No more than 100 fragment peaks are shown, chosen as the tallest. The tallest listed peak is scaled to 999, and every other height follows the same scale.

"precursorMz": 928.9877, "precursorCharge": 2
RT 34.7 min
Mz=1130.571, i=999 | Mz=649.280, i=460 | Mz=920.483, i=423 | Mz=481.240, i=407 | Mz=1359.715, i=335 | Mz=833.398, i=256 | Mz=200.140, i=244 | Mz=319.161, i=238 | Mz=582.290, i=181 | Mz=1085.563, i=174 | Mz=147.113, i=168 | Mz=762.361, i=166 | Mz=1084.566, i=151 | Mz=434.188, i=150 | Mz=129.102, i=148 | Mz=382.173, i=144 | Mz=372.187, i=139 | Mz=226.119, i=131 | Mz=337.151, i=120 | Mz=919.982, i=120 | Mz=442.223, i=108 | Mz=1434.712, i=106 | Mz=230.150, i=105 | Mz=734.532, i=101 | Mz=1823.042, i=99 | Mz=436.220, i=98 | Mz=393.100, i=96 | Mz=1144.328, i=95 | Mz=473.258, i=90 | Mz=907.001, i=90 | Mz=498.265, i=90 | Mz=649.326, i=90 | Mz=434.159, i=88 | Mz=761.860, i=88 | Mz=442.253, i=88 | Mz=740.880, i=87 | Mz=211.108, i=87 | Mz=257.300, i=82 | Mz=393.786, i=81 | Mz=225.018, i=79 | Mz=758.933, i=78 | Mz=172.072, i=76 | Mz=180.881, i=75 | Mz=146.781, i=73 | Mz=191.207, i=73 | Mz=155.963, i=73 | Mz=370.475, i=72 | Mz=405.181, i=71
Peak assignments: y1-H2O 129.102, y1 147.113, int(GN) 172.072, a2 200.140, b2-NH3 211.108, int(TK) 230.150, y3 319.161, int(GNVT) 372.187, b4-NH3 382.173, y4 434.188, b5-NH3 481.240, b5 498.265, b6-NH3 582.290, y6 649.280, y7 762.361, y8 833.398, p-H2O^2+ 919.982, p-NH3^2+ 920.483, y11 1130.571, y13 1359.715
Proposed sequence: QVGNVTKPTVAISQDGDK (highly likely)
Formula: C78H133N23O29 | Bond coverage: 8 of 17 | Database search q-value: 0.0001 | Neutral mass: 1855.961 Da

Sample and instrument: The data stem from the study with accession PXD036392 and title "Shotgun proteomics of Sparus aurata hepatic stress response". The sample is from Sparus aurata. Sample conditions: material: liver; trial: hypoxia; time: 48 h. The proteins were cleaved with trypsin. Source instrument: Q Exactive.